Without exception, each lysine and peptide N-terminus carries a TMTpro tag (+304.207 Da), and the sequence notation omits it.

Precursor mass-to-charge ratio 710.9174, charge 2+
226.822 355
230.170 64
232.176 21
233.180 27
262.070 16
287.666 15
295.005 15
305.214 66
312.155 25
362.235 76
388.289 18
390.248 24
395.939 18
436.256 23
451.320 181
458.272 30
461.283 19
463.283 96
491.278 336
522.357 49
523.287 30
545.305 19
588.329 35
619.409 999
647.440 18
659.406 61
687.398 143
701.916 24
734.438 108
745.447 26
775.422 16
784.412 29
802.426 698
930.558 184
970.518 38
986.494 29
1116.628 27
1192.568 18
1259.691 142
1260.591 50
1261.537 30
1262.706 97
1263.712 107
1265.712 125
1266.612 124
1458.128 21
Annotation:
451.32 → y1 +K
522.36 → y2 +A
619.41 → y3 +P
734.44 → y4 +D
930.56 → y6 +PV
362.24 → b1 +G
491.28 → b2 +E
588.33 → b3 +P
687.40 → b4 +V
802.43 → b5 +D
970.52 → b7 +PA
784.41 → b5-H2O
463.28 → a2
659.41 → a4
701.92 → p-H2O²⁺
312.16 → int PVD
305.21 → cleaved tag
Proposed sequence: GEPVDPAK - very strong, 99%
Intensity explained: 67%
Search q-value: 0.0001
Precursor neutral mass: 1419.820 Da

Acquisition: Enzyme used for proteolysis: trypsin. Spectra from Orbitrap Fusion Lumos.